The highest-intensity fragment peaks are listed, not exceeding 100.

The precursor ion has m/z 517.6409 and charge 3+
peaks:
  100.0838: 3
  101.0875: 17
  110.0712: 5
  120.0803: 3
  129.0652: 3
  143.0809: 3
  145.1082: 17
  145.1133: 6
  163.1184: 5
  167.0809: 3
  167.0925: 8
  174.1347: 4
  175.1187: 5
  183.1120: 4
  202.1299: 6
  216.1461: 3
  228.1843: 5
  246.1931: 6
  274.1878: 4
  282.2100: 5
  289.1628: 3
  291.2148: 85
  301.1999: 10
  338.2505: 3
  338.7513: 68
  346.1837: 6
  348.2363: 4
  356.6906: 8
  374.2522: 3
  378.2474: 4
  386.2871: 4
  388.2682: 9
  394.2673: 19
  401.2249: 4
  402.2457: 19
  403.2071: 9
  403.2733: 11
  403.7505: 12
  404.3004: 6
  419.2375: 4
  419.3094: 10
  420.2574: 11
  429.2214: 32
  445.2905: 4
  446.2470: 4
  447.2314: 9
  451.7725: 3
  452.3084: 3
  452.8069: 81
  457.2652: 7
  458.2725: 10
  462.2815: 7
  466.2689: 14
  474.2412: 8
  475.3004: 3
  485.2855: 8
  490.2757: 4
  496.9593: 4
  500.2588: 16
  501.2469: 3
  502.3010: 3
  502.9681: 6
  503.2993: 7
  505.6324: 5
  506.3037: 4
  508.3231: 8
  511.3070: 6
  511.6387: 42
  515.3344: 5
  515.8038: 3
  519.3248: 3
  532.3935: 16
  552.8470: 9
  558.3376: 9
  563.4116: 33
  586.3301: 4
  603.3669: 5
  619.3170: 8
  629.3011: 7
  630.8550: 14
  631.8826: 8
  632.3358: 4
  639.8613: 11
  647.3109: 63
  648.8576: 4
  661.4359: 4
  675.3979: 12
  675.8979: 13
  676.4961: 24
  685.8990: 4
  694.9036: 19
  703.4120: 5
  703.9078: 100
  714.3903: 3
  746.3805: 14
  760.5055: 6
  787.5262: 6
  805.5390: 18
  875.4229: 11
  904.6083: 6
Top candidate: [iTRAQ4plex]-GSGTAEVELK[iTRAQ4plex]K[iTRAQ4plex] - almost certain
PTMs: an iTRAQ 4-plex tag on the N-terminus, an iTRAQ 4-plex tag on K10 and an iTRAQ 4-plex tag on K11
Molecular formula: C59[13C]9H119N16[15N]3O21
Monoisotopic mass: 1549.9041 Da
Error: -2.1 ppm
Explained intensity: 58%
Bond coverage: 9 of 10
Protein: Pyruvate kinase PKM (PKM, P14618)
Location: 126-136
Order not fixed by the main ion series: A5-E6
Matched peaks:
291.2148: y1
452.8069: y5^2+
338.7513: y3^2+
647.3109: b6
511.6387: p-18^3+
563.4116: y2
429.2214: b4-18
676.4961: y3
394.2673: y4-18^2+
805.5390: y4
145.1082: intact tag
500.2588: b5-18
630.8550: b10^2+
746.3805: b7
675.8979: y10^2+ iso1
675.3979: y10^2+
875.4229: b8
403.2733: y4^2+
447.2314: b4
552.8470: y7^2+
631.8826: y9^2+
619.3170: a6
508.3231: y6-18^2+
629.3011: b6-18
904.6083: y5
202.1299: b1
787.5262: y4-18
346.1837: b3
515.3344: internal ELK[iTRAQ4plex]
282.2100: y2^2+
603.3669: y8^2+
174.1347: a1
419.2375: a4
274.1878: y1-17
386.2871: internal LK[iTRAQ4plex]
289.1628: b2

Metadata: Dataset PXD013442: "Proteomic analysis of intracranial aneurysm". The sample was obtained from Homo sapiens. The study examines the proteomic basis of intracranial aneurysm formation, rupture and subsequent cerebral vasospasm. Pooled brain vessel tissue and serum from three patient subgroups with intracranial aneurysm and a control group without cerebrovascular disorder were compared by iTRAQ labelling, with each run holding all four groups. Digestion enzyme: trypsin. Instrument = LTQ Orbitrap; fragmentation = HCD.